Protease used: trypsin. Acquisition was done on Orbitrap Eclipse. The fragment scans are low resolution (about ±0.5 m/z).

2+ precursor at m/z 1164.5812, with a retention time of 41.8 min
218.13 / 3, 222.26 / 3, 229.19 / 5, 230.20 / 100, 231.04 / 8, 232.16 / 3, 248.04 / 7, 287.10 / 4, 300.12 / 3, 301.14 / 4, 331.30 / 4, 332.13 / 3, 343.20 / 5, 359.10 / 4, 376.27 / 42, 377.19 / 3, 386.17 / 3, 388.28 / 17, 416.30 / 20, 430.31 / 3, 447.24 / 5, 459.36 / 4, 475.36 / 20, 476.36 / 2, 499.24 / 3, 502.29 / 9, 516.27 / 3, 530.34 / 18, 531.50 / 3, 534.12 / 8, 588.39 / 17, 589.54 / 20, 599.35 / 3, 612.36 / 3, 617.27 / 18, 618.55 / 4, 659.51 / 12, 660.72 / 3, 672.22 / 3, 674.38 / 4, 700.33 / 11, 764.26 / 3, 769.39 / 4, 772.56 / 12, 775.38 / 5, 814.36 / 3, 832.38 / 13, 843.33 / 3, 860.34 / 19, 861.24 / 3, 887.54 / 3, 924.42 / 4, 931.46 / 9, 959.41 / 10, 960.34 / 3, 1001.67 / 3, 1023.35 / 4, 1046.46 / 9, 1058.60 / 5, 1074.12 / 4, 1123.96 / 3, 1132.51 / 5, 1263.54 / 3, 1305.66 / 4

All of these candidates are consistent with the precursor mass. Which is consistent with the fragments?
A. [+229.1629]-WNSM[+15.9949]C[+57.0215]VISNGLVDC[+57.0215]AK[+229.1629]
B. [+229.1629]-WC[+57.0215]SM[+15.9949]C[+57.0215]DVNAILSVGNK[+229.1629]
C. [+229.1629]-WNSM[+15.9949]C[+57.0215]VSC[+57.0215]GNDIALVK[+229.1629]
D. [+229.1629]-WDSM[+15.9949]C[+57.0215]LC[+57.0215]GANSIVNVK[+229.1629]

The answer is [+229.1629]-WNSM[+15.9949]C[+57.0215]VSC[+57.0215]GNDIALVK[+229.1629], option C.

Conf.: 99%
Peak annotations: 376.27: y1, 377.19: y1 13C, 388.28: a1, 416.30: b1, 475.36: y2, 476.36: y2 13C, 502.29: a2, 530.34: b2, 531.50: b2 13C, 588.39: y3, 599.35: b3-H2O, 617.27: b3, 659.51: y4, 764.26: b4, 772.56: y5, 887.54: y6, 924.42: b5, 1001.67: y7, 1023.35: b6, 1058.60: y8, 1305.66: y10